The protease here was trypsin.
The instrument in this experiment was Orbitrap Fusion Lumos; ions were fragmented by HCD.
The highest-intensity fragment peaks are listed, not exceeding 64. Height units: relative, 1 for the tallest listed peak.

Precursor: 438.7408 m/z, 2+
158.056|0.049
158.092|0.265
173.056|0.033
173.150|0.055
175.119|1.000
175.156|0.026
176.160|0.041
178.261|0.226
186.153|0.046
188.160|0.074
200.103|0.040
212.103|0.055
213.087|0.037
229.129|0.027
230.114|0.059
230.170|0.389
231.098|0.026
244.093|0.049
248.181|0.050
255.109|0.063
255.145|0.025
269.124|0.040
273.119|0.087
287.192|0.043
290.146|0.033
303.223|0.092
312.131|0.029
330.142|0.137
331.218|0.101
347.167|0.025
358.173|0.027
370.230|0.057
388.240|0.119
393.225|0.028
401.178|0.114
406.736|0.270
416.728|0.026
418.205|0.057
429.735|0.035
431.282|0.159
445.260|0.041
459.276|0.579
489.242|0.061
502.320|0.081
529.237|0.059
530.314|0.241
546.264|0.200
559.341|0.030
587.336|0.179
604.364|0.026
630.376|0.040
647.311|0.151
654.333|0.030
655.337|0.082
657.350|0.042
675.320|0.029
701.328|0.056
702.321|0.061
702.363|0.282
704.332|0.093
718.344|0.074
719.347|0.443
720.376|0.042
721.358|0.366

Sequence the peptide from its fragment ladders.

Charge 2+ and m/z 438.7408 put the neutral mass of the precursor at 875.467 Da.

From a start of water plus a proton (19.018), the y ions read from the C-terminal end:
y1 175.119: +156.101 = R
y2 290.146: +115.027 = D
y3 347.167: +57.021 = G
y4 418.205: +71.038 = A
y5 489.242: +71.037 = A
y6 546.264: +57.022 = G
Whole peptide (MH+) minus the last y ion: 330.21 = T with the terminal +229.16

b ions, from the N-terminus, starting at a proton (1.007):
b1 331.218: +330.211 = T with the terminal +229.16
b2 388.240: +57.022 = G
b3 459.276: +71.036 = A
b4 530.314: +71.038 = A
b5 587.336: +57.022 = G
b6 702.363: +115.027 = D
Subtract the last b ion from the whole peptide (MH+, less water): 156.10 = R

Record: peptide [TMT6plex]-TGAAGDR, matched; mass 875.466 Da, calculated.

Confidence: very high
Assignments:
175.119  y1 +R
290.146  y2 +D
347.167  y3 +G
418.205  y4 +A
489.242  y5 +A
546.264  y6 +G
331.218  b1 +[TMT6plex]-T
388.240  b2 +G
459.276  b3 +A
530.314  b4 +A
587.336  b5 +G
702.363  b6 +D
158.092  y1-NH3
273.119  y2-NH3
330.142  y3-NH3
401.178  y4-NH3
529.237  y6-NH3
370.230  b2-H2O
303.223  a1
431.282  a3
502.320  a4
559.341  a5
429.735  p-H2O++
173.056  int(GD)
200.103  int(GAA)
244.093  int(AGD)
230.170  tag ion